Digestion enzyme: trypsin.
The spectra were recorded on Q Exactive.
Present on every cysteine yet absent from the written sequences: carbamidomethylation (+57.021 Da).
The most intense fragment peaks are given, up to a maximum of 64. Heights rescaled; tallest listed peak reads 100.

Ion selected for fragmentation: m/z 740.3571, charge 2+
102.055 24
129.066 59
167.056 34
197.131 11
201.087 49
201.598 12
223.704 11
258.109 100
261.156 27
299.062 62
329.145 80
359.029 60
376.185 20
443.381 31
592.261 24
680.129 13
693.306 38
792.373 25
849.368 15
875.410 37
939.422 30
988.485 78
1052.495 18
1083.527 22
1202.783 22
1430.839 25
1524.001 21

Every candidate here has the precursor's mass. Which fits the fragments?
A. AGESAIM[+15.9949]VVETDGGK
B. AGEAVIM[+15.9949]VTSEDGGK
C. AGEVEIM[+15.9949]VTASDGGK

The answer is B, AGEAVIM[+15.9949]VTSEDGGK. Ion types: b and y; matched: 4 for A, 10 for B and 4 for C.

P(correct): 99%
Peak identities: y3 +GGK (261.16); y4 +D (376.19); y6 +SE (592.26); y7 +T (693.31); y8 +V (792.37); y9 +M[+15.9949] (939.42); y10 +I (1052.50); b2 +AG (129.07); b3 +E (258.11); b4 +A (329.15); y9-CH4SO (875.41); int. EA (201.09); immonium E (102.06)